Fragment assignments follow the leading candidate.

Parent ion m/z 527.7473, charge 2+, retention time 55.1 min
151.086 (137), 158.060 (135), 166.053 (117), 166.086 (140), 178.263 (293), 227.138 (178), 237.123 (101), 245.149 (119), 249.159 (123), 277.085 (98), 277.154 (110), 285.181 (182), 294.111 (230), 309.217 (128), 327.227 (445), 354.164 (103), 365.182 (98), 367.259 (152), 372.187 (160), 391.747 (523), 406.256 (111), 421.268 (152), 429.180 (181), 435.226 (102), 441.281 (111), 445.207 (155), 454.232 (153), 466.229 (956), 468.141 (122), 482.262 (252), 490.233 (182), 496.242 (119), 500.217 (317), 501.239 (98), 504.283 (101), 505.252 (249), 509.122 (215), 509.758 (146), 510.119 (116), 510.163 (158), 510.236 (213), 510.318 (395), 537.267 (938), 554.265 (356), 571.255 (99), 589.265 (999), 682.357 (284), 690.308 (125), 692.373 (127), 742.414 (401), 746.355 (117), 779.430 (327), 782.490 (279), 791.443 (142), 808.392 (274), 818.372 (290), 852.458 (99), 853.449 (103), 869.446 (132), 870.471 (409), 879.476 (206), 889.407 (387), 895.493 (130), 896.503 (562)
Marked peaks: 166.086 -> y(1)+, 237.123 -> y(2)+, 365.182 -> y(3)+, 372.187 -> int ATQA, 454.232 -> b(5)-CH4SO+, 466.229 -> y(4)+, 500.217 -> b(5)-H2O+, 537.267 -> y(5)+, 571.255 -> b(6)-H2O+, 589.265 -> b(6)+, 690.308 -> b(7)+, 818.372 -> b(8)+, 889.407 -> b(9)+
Shortlist:
1. AEM(ox)GLATQAF, 0.99
Precursor mass error: -0.0 ppm
Explained intensity: 32%
From protein: Protein transport protein Sec16A (SEC16A, O15027)
Position in protein: 1814-1823
Organism: Homo sapiens
Precursor neutral mass: 1053.480 Da

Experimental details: Organism: Homo sapiens. Tissue lysed in CHAPS buffer; HLA-I (W6/32) and HLA-II (Tü39/L243) immunoaffinity purification, TFA elution, ultrafiltration; some ZipTip C18 desalted, others direct injection; label-free DDA on Orbitrap Fusion Lumos. Sample conditions: material: brain tumor tissue; clinical group: medulloblastoma; extract: HLA class I immunoprecipitation (W6/32). Protease treatment was omitted before the peptides were measured. MS2 spectra: CID, acquired on Orbitrap Fusion Lumos.